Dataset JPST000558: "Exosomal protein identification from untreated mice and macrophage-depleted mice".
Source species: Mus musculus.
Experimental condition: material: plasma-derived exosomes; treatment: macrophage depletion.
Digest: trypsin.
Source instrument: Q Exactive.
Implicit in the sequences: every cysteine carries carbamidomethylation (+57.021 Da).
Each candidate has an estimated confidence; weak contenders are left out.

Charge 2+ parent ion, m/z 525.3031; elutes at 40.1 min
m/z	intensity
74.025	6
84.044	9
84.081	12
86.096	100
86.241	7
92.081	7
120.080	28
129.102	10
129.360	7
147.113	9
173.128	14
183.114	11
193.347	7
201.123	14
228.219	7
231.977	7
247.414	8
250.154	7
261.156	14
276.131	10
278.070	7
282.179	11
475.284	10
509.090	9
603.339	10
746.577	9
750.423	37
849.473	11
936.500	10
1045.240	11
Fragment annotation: 147.113 -> y1, 261.156 -> y2, 475.284 -> y4, 603.339 -> y5, 750.423 -> y6, 849.473 -> y7, 936.500 -> y8, 201.123 -> b2, 129.102 -> y1-H2O, 183.114 -> b2-H2O, 282.179 -> b3-H2O, 173.128 -> a2, 276.131 -> internal FQ, 84.044 -> Q-NH3 immonium, 84.081 -> K-NH3 immonium, 86.096 -> L/I immonium, 120.080 -> F immonium
Shortlist:
  LSVFQTINK 99%
Mods: none; Formula: C48H80N12O14; Theoretical neutral mass: 1048.5917 Da; Intensity explained: 76%; Bonds covered: 7 of 8; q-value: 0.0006; Taxon: Mus musculus; Stretches of unproven order: T6-I7